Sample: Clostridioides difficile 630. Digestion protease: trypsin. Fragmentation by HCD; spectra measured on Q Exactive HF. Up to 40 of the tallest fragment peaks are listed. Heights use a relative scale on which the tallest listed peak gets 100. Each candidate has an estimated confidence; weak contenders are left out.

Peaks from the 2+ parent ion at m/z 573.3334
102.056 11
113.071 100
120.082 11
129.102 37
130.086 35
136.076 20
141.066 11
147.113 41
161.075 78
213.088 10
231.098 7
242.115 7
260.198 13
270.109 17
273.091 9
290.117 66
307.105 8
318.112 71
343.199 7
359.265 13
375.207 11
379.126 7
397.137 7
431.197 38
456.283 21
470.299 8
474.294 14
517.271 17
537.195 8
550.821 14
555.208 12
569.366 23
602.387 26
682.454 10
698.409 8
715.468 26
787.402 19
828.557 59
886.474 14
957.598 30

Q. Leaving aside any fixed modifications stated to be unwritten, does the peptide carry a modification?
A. Yes, modified as follows: carbamidomethylation on the N-terminus.

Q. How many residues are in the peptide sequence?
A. Peptide length = 9 residues.

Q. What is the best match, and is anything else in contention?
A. (+57.02)-MELIKDVIK
Probability correct: 85%

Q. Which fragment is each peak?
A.
a_1 161.075
b_2 318.112
a_2 290.117
y_7 828.557
y_1 147.113
b_3 431.197
y_1-18 129.102
y_1-17 130.086
y_8 957.598
y_5 602.387
y_6 715.468
y_4-18 456.283
b_6 787.402
y_4 474.294
b_7 886.474
y_2 260.198
y_3 359.265
imm. E 102.056
y_8-18^2 470.299
int KDV 343.199

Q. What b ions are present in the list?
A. b2, b3, b6 and b7.

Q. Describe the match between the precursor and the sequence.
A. Calculation gives m/z 573.3336, hence an error of -0.3 ppm.